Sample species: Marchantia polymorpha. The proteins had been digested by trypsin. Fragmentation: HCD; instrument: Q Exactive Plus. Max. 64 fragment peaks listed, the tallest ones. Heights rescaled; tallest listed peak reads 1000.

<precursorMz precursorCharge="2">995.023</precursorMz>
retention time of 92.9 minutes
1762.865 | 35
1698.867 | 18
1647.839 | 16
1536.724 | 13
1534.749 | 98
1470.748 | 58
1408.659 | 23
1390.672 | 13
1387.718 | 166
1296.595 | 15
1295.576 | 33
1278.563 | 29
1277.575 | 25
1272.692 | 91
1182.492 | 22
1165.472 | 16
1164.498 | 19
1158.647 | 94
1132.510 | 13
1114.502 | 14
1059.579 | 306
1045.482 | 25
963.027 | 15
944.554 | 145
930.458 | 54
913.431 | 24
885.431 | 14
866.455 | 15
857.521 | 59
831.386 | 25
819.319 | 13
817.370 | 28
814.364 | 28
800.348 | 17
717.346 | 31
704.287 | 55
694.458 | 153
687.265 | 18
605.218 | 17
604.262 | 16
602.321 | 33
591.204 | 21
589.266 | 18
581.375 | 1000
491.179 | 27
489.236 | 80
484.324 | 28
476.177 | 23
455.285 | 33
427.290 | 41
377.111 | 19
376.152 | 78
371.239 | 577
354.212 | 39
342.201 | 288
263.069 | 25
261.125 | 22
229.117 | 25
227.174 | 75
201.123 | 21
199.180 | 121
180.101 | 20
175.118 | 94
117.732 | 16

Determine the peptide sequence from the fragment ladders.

Charge 2+ and m/z 995.023 put the neutral mass of the precursor at 1988.031 Da.

y ladder (C-terminus first), start = water + proton (19.018):
y1 175.118: +156.100 = R
y3 371.239: +196.121 = tentatively P + V, order unknown
y4 484.324: +113.085 = L/I
y5 581.375: +97.051 = P
y6 694.458: +113.083 = L/I
y7 857.521: +163.063 = Y
y8 944.554: +87.033 = S
y9 1059.579: +115.025 = D
y10 1158.647: +99.068 = V
y11 1272.692: +114.045 = N
y12 1387.718: +115.026 = D
y13 1534.749: +147.031 = M(+15.99)
y14 1647.839: +113.090 = L/I
y15 1762.865: +115.026 = D
Interval from the last y ion to the full peptide (MH+): 226.17 = maybe L/I + L/I

b ions in order from the N-terminus, measured from a proton (1.007):
b2 227.174: +226.167 = maybe L/I + L/I
b3 342.201: +115.027 = D
b4 455.285: +113.084 = L/I
b5 602.321: +147.036 = M(+15.99)
b6 717.346: +115.025 = D
b7 831.386: +114.040 = N
b8 930.458: +99.072 = V
b9 1045.482: +115.024 = D
b10 1132.510: +87.028 = S
b11 1295.576: +163.066 = Y
b12 1408.659: +113.083 = L/I

Together the steps give <226.167>DLM[Oxidation]DNVDSYLPL<196.121>R, with each open stretch written as its mass. Any L could be I.

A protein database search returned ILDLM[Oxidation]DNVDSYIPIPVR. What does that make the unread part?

226.167 = IL (calculated 226.168)
196.121 = PV (calculated 196.121)
The peptide's calculated mass is 1988.029 Da.

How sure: 99%
Identified fragments:
175.118: y1
199.180: a2
201.123: internal-LD-CO
227.174: b2
229.117: internal-LD
261.125: internal-LM[Oxidation]
263.069: internal-M[Oxidation]D
342.201: b3
354.212: y3-NH3
371.239: y3
376.152: internal-DLM[Oxidation]
377.111: internal-M[Oxidation]DN
427.290: a4
455.285: b4
476.177: internal-M[Oxidation]DNV
484.324: y4
489.236: internal-LDLM[Oxidation]
491.179: internal-DLM[Oxidation]D
581.375: y5
602.321: b5
694.458: y6
717.346: b6
814.364: b7-NH3
831.386: b7
857.521: y7
866.455: b8-CH4SO
913.431: b8-NH3
930.458: b8
944.554: y8
1045.482: b9
1059.579: y9
1114.502: b10-H2O
1132.510: b10
1158.647: y10
1272.692: y11
1277.575: b11-H2O
1295.576: b11
1387.718: y12
1408.659: b12
1470.748: y13-CH4SO
1534.749: y13
1647.839: y14
1698.867: y15-CH4SO
1762.865: y15